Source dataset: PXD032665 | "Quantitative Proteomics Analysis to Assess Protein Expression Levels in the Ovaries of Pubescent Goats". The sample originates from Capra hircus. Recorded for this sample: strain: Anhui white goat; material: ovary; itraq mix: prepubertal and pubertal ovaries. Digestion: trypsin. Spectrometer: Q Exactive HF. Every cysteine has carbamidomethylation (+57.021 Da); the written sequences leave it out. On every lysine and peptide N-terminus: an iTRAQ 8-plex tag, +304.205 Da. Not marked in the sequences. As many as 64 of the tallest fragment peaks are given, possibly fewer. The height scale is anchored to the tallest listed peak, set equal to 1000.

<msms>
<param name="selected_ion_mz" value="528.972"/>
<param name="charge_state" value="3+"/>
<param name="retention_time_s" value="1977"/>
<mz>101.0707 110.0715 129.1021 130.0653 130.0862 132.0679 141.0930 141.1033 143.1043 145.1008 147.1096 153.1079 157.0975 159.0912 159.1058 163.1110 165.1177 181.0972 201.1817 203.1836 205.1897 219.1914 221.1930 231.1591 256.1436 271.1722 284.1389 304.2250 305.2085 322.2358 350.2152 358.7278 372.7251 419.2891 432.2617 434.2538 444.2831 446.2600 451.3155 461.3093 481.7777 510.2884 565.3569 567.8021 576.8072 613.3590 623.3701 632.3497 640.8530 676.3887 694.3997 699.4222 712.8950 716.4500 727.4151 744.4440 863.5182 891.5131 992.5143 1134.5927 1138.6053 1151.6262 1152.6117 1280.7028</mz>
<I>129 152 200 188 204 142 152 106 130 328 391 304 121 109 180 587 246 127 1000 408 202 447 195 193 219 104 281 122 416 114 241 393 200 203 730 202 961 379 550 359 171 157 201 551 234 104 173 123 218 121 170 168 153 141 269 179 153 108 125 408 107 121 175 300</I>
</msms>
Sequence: RPWFAGDK
How sure: 99%
Calculated monoisotopic mass: 1583.9034 Da; Explained intensity: 28%; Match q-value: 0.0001; Neutral mass: 1583.894 Da; Order not fixed by the main ion series: P2-W3
Peak annotations: 159.0912 = W immonium; 231.1591 = b1^2+; 271.1722 = b2-17^2+; 372.7251 = b3^2+; 446.2600 = b4^2+; 451.3155 = y1; 461.3093 = b1; 481.7777 = b5^2+; 510.2884 = b6^2+; 567.8021 = b7^2+; 623.3701 = y3; 676.3887 = y4-18; 694.3997 = y4; 716.4500 = a3; 727.4151 = b3-17; 744.4440 = b3; 863.5182 = a4; 891.5131 = b4; 1134.5927 = b7